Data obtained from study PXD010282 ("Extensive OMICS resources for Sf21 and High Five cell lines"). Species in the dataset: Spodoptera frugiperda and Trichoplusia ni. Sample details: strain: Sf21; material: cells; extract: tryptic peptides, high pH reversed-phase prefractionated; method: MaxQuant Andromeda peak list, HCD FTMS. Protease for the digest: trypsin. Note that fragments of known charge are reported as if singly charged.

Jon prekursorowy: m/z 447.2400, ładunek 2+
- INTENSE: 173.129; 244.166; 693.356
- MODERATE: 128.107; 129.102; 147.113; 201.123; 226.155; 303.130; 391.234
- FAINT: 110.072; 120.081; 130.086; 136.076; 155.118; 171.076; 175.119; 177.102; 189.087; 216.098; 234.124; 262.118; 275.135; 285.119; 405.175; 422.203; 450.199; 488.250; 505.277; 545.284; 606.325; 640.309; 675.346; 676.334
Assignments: 147.11: y1, 244.17: y2, 391.23: y3, 505.28: y4, 606.33: y5, 693.36: y6, 201.12: b2, 129.10: y1-H2O, 130.09: y1-NH3, 226.16: y2-H2O, 488.25: y4-NH3, 675.35: y6-H2O, 676.33: y6-NH3, 173.13: a2, 171.08: internal-ST-H2O, 189.09: internal-ST, 216.10: internal-TN, 234.12: internal-NF-CO, 262.12: internal-NF, 285.12: internal-STN-H2O, 303.13: internal-STN, 450.20: internal-STNF, 120.08: imm. F
Interpretation: TVSTNFPK
Assignment confidence: 99%
PTMs: none; Formula: C40H64N10O13; Precursor error: +0.0 ppm; Cleavages seen: 6 of 7; Measured neutral mass: 892.465 Da; Peptide ends: one end was not made by the enzyme; Stretches of unproven order: T1-V2